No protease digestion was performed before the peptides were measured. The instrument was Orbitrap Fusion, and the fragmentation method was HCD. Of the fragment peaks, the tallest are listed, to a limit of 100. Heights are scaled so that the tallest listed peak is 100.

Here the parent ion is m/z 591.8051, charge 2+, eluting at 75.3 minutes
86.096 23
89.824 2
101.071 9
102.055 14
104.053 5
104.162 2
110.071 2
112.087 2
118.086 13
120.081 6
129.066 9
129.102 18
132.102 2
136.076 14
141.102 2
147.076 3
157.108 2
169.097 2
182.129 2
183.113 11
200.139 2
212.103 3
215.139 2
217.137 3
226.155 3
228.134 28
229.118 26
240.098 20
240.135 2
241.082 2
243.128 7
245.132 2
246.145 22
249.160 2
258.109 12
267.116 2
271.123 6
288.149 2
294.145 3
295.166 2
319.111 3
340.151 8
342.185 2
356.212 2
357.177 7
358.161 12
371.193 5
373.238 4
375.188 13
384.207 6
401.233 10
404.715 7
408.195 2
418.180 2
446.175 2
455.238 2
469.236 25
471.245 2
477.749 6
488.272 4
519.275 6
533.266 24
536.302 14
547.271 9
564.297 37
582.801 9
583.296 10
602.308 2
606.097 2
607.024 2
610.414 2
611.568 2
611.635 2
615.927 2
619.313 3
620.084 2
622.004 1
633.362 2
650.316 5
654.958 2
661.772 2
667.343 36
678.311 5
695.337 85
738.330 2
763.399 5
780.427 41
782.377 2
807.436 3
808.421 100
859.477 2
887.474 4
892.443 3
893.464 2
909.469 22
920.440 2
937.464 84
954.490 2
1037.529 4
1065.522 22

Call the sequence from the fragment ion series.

Precursor m/z = 591.8051, charge = 2+, neutral mass = 1181.596 Da.

y ladder as read from the C-terminus, with water plus a proton (19.018) as the base:
y1 118.086: +99.068 = V
y2 246.145: +128.059 = Q
y3 375.188: +129.043 = E
y4 488.272: +113.084 = L/I
y5 619.313: +131.041 = M
y6 782.377: +163.064 = Y
Beyond the last y ion, up to the whole peptide (MH+): 400.23 = a gap, left open

b series | from N-terminus | start H+ (1.007):
b2 288.149: +287.142 = a gap that fits M + R, or T + W (order open)
b3 401.233: +113.084 = L/I
b4 564.297: +163.064 = Y
b5 695.337: +131.040 = M
b6 808.421: +113.084 = L/I
b7 937.464: +129.043 = E
b8 1065.522: +128.058 = Q
Taking water and the last b ion from MH+ leaves 99.07 = V

These steps get as far as (287.142 Da)LYMLEQV, leaving the gaps open. Read L as L or I.

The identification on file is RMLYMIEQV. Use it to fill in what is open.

Gap 287.142 -> RM (287.142)
Whole peptide: calculated 1181.594 Da, measured 1181.596.

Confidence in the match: confident, 99%
Peak identities: 808.421 b6+, 695.337 b5+, 937.464 b7+, 780.427 a6+, 564.297 b4+, 667.343 a5+, 228.134 y2-H2O+, 229.118 y2-NH3+, 469.236 b7++, 533.266 b8++, 86.096 imm L/I, 246.145 y2+, 909.469 a7+, 1065.522 b8+, 240.098 EQ-H2O internal, 536.302 a4+, 136.076 imm Y, 102.055 imm E, 375.188 y3+, 118.086 y1+, 258.109 EQ internal, 358.161 y3-NH3+, 401.233 b3+, 583.296 parent-NH3++, 582.801 parent-H2O++, 101.071 imm Q, 547.271 b4-NH3+, 357.177 y3-H2O+, 404.715 b6++, 271.123 b2-NH3+, 384.207 b3-NH3+, 104.053 imm M, 371.193 IEQ internal, 678.311 b5-NH3+, 1037.529 a8+, 488.272 y4+, 373.238 a3+, 217.137 ML-CO internal, 619.313 y5+, 288.149 b2+, 471.245 y4-NH3+, 782.377 y6+, 112.087 imm R-NH3, 920.440 b7-NH3+, 408.195 MLY internal, 245.132 ML internal